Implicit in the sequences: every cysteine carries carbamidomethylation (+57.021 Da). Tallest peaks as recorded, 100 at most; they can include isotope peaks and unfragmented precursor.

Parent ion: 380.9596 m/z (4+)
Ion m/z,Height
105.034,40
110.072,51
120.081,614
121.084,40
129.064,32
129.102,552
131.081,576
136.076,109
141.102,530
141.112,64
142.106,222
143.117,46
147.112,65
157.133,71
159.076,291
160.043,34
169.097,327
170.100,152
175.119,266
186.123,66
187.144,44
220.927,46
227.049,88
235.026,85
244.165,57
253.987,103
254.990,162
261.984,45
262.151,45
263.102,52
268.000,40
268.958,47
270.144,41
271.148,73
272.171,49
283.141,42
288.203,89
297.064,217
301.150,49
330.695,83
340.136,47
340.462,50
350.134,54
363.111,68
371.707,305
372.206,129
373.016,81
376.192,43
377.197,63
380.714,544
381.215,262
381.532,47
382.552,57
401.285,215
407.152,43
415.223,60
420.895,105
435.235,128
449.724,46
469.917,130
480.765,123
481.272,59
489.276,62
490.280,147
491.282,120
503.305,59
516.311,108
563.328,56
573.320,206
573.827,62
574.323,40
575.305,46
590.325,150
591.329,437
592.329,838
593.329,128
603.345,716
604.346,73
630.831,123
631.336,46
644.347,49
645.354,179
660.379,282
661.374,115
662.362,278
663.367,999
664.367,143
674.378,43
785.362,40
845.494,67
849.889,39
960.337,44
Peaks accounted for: y_1 +R at 175.119 | y_2 +P at 272.171 | y_3 +Y at 435.235 | y_4 +K at 563.328 | y_5 +P at 660.379 | y_5(2+) at 330.695 | y_7 +GK at 845.494 | y_8(2+) +D at 480.765 | y_10(2+) +GK at 573.320 | y_11(2+) +D at 630.831 | y_11(3+) at 420.895 | y_12(3+) +F at 469.917 | b_3 +IFD at 376.192 | internal DGK at 301.150 | immonium F at 120.081 | immonium Y at 136.076 | immonium F 13C at 121.084 | y_10(2+) 13C at 573.827 | y_11(2+) 13C at 631.336
Rank 1: IFDGKDGKPKYPR
Estimated confidence: 99%
Modified residues: none

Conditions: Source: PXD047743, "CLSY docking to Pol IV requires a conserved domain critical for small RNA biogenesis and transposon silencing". Sample source (organism): Arabidopsis thaliana. The digesting enzyme was trypsin. Acquisition was done on Q Exactive.